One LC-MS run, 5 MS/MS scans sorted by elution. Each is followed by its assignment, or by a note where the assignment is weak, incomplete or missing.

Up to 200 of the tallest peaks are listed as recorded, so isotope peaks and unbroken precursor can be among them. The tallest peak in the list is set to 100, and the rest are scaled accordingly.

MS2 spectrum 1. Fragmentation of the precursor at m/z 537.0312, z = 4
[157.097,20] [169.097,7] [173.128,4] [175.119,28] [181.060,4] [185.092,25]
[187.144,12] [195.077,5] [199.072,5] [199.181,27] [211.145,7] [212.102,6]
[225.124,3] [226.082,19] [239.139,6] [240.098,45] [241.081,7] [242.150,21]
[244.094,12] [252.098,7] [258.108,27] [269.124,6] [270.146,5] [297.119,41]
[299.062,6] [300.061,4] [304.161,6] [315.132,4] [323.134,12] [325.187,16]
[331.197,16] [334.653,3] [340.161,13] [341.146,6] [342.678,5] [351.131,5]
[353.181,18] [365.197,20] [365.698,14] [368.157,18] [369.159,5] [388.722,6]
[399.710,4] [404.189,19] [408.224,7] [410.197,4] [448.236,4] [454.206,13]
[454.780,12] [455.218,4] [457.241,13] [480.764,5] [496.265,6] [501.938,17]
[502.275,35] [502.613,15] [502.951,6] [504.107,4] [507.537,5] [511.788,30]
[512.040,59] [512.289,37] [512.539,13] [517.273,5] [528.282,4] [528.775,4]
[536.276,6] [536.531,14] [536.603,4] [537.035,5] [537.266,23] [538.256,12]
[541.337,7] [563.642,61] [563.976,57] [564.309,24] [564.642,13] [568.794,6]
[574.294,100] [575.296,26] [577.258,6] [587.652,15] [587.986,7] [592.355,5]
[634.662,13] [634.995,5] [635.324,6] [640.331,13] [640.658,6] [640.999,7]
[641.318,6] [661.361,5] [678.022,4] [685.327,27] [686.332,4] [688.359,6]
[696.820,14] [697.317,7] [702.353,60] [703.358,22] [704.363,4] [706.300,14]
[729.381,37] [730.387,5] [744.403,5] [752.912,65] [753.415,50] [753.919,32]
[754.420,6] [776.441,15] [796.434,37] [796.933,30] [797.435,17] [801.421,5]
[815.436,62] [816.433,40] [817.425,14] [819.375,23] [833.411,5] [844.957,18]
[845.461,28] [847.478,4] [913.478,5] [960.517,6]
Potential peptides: {"ENAAAPSPVRAPAPSPAKEER": "strong"}
Molecular formula: C91H149N29O31
Calculated mass: 2144.0974 Da
Protein match: Paralemmin-1 (PALM, O75781)
Taxon: Homo sapiens
Order taken from the database: E1-N2, P8-A13, P14-S15, P16-E19
Peaks accounted for: [(175.119, "y1"), (226.082, "b2-H2O"), (244.094, "b2"), (297.119, "b3-H2O"), (304.161, "y2"), (315.132, "b3"), (353.181, "int(APSP)"), (365.197, "y6(2+)"), (365.698, "y6(2+)+i"), (368.157, "b4-H2O"), (369.159, "b4-H2O+i"), (399.710, "y7-H2O(2+)"), (448.236, "y8-H2O(2+)"), (457.241, "y8(2+)"), (502.275, "y14(3+)"), (502.613, "y14(3+)+i"), (502.951, "y14(3+)+2i"), (537.035, "precursor(4+)"), (563.642, "y16(3+)"), (563.976, "y16(3+)+i"), (564.309, "y16(3+)+2i"), (564.642, "y16(3+)+3i"), (592.355, "int(PVRAPA)"), (729.381, "y6"), (730.387, "y6+i"), (744.403, "y14-NH3(2+)"), (752.912, "y14(2+)"), (753.415, "y14(2+)+i"), (753.919, "y14(2+)+2i"), (754.420, "y14(2+)+3i"), (796.434, "y15(2+)"), (796.933, "y15(2+)+i"), (797.435, "y15(2+)+2i"), (844.957, "y16(2+)"), (845.461, "y16(2+)+i"), (913.478, "y8")]

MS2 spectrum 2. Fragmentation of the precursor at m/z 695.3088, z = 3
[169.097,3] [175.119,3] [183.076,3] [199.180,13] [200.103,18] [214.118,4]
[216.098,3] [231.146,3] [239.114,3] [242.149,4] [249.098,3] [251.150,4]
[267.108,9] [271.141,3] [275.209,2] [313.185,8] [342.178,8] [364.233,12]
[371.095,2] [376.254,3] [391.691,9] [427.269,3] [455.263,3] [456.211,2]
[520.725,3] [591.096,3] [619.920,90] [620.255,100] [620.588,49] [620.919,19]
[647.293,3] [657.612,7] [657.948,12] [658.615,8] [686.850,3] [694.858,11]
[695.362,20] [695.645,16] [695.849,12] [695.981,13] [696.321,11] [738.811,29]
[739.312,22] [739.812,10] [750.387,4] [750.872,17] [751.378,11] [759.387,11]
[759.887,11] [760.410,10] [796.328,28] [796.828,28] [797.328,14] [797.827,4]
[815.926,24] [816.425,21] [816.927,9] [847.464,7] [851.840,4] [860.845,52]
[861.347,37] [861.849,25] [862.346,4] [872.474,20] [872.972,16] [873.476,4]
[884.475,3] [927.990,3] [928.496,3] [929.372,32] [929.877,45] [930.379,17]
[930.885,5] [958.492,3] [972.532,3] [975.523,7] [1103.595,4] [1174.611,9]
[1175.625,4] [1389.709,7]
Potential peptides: {"IIHEDGYSEEEC[Carbamidomethyl]RQYR": "very strong"}
Molecular formula: C87H130N26O32S
Calculated mass: 2082.9065 Da
Order taken from the database: G6-E10, C12-Y15
Peaks accounted for: [(175.119, "y1"), (199.180, "a2"), (364.233, "b3"), (391.691, "y5(2+)"), (456.211, "y6(2+)"), (619.920, "y14(3+)"), (620.255, "y14(3+)+i"), (620.588, "y14(3+)+2i"), (620.919, "y14(3+)+3i"), (657.612, "y15(3+)"), (657.948, "y15(3+)+i"), (738.811, "y11(2+)"), (739.312, "y11(2+)+i"), (739.812, "y11(2+)+2i"), (796.328, "y12(2+)"), (796.828, "y12(2+)+i"), (797.328, "y12(2+)+2i"), (797.827, "y12(2+)+3i"), (851.840, "y13-H2O(2+)"), (860.845, "y13(2+)"), (861.347, "y13(2+)+i"), (861.849, "y13(2+)+2i"), (862.346, "y13(2+)+3i"), (929.372, "y14(2+)"), (929.877, "y14(2+)+i"), (930.379, "y14(2+)+2i"), (930.885, "y14(2+)+3i")]
Probable second peptide in the scan: AAAQLLQSQAQQSGAQQTKK (3+), giving b3 214.118, y2 275.209, b4 342.178, y3 376.254, b5 455.263, y8 847.464, y9 975.523, y11 1174.611, y13 1389.709

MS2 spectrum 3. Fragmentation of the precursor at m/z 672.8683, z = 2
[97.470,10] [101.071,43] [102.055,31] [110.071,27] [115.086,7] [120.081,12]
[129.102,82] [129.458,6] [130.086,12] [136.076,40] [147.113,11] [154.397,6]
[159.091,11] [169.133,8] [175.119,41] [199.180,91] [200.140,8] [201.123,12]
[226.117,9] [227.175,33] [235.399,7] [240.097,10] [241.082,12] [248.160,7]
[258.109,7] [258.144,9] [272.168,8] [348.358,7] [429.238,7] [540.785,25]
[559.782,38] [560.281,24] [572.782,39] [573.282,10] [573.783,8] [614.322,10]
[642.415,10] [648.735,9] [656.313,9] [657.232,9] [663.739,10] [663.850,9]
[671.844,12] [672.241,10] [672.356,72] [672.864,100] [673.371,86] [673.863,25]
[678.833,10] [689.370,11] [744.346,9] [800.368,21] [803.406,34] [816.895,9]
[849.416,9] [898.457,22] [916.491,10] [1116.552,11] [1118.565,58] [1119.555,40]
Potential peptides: {"LISDINKAWER": "very strong"}
Molecular formula: C60H97N17O18
Calculated mass: 1343.7197 Da
Order taken from the database: S3-D4, K7-E10
Peaks accounted for: [(102.055, "E immonium"), (159.091, "W immonium"), (175.119, "y1"), (199.180, "a2"), (227.175, "b2"), (429.238, "b4"), (559.782, "y9(2+)"), (560.281, "y9(2+)+i"), (663.850, "precursor-H2O(2+)"), (672.864, "precursor(2+)"), (673.371, "precursor(2+)+i"), (689.370, "y5"), (803.406, "y6"), (916.491, "y7"), (1118.565, "y9")]

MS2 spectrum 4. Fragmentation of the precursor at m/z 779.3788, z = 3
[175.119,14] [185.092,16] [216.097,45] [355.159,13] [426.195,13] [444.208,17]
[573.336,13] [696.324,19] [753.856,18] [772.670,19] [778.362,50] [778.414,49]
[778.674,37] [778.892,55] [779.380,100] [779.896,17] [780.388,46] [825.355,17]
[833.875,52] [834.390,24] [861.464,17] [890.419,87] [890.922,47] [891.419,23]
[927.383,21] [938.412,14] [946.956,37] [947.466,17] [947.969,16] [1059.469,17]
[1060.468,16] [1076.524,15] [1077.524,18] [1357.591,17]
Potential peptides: {"SPSTAILC[Carbamidomethyl]NTC[Carbamidomethyl]GNVC[Carbamidomethyl]KGEVLR": "strong"}
Molecular formula: C94H162N30O33S3
Calculated mass: 2335.1083 Da
Protein match: Actin-binding LIM protein 2 (ABLIM2, Q6H8Q1)
Taxon: Homo sapiens
Order taken from the database: S1-P2, S3-A5, N9-V14, C15-K16, G17-L20
Peaks accounted for: [(175.119, "y1"), (185.092, "b2"), (216.097, "int(NT)"), (355.159, "b4-H2O"), (426.195, "b5-H2O"), (444.208, "b5"), (573.336, "y5"), (753.856, "y13(2+)"), (779.380, "precursor(3+)"), (825.355, "y14-NH3(2+)"), (833.875, "y14(2+)"), (861.464, "y7"), (890.419, "y15(2+)"), (890.922, "y15(2+)+i"), (891.419, "y15(2+)+2i"), (946.956, "y16(2+)"), (947.466, "y16(2+)+i"), (947.969, "y16(2+)+2i"), (1076.524, "y19(2+)")]

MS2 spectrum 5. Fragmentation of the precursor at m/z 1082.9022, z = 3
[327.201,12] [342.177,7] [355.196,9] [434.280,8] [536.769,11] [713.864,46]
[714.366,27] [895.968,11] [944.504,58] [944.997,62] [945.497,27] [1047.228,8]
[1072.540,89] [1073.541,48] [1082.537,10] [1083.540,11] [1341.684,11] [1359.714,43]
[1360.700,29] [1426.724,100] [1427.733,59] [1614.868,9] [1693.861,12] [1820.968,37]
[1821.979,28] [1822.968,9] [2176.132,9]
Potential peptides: {"LNNLSPAPHLASGSPPPGLPSGLPSGLQSGSPSR": "weak"}
Peaks accounted for: [(342.177, "b3"), (355.196, "int(GLPS)"), (536.769, "y11(2+)"), (713.864, "y15(2+)"), (714.366, "y15(2+)+i"), (895.968, "y19(2+)"), (944.504, "b9"), (1072.540, "y11"), (1073.541, "y11+i"), (1341.684, "b14-H2O"), (1359.714, "b14"), (1426.724, "y15"), (1427.733, "y15+i"), (1693.861, "y18"), (1820.968, "b19"), (1821.979, "b19+i"), (1822.968, "b19+2i")]

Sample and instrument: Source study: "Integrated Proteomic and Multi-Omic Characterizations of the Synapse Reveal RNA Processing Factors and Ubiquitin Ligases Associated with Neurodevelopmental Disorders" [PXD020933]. Organisms in this study: Homo sapiens and Mus musculus. Sample conditions: material: fetal cortex; time: third trimester; extract: postsynaptic density fraction. Protease: trypsin. Data were collected with HCD fragmentation on Q Exactive.